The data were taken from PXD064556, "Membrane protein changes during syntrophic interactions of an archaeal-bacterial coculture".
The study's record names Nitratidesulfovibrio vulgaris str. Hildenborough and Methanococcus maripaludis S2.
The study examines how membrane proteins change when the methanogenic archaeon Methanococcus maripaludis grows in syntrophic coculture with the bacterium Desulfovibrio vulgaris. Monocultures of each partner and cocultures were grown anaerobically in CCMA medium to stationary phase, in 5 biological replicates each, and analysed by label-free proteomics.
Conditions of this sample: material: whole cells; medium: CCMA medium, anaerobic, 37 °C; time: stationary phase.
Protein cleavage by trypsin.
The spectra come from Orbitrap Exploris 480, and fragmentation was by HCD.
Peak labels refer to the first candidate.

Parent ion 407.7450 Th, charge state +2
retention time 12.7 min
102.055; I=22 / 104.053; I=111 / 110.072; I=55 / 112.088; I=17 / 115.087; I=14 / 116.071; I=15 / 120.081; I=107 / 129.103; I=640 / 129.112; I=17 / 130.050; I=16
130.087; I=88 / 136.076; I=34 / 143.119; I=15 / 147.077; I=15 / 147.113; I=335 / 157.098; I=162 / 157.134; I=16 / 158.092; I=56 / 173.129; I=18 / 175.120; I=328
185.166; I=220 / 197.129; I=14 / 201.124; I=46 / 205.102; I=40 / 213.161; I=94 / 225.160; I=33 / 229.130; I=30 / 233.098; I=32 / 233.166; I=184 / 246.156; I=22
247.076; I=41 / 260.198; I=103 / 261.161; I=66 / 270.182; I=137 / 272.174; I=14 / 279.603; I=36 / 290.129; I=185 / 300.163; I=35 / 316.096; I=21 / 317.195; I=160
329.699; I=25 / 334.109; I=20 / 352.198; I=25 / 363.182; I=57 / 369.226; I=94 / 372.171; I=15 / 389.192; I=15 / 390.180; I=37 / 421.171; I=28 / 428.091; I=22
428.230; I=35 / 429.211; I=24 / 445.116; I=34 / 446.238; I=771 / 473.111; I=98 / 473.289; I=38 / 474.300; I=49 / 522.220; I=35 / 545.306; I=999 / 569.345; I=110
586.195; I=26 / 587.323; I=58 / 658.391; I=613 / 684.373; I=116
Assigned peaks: 102.055 (E immonium); 112.088 (R-NH3 immonium); 129.103 (a2); 157.098 (b2); 158.092 (y1-NH3); 175.120 (y1); 185.166 (VI-CO internal); 213.161 (VI internal); 229.130 (y2-NH3); 246.156 (y2); 270.182 (b3); 317.195 (y3); 329.699 (y6^2+); 428.230 (y4-H2O); 429.211 (y4-NH3); 446.238 (y4); 545.306 (y5); 658.391 (y6)
Assignment: GVIVEAAR, almost certain
Calculated mass: 813.4709 Da; Matched intensity: 63%; Backbone bonds with an ion: 6 of 7; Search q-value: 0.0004; Protein match: Uncharacterized protein (DVU_1177, Q72CV6); Measured neutral mass: 813.475 Da
Likely interfering peptide: MDSLPPR [z=2] - 247.076 (b2); 272.174 (y2); 334.109 (b3); 369.226 (y3); 569.345 (y5); 684.373 (y6)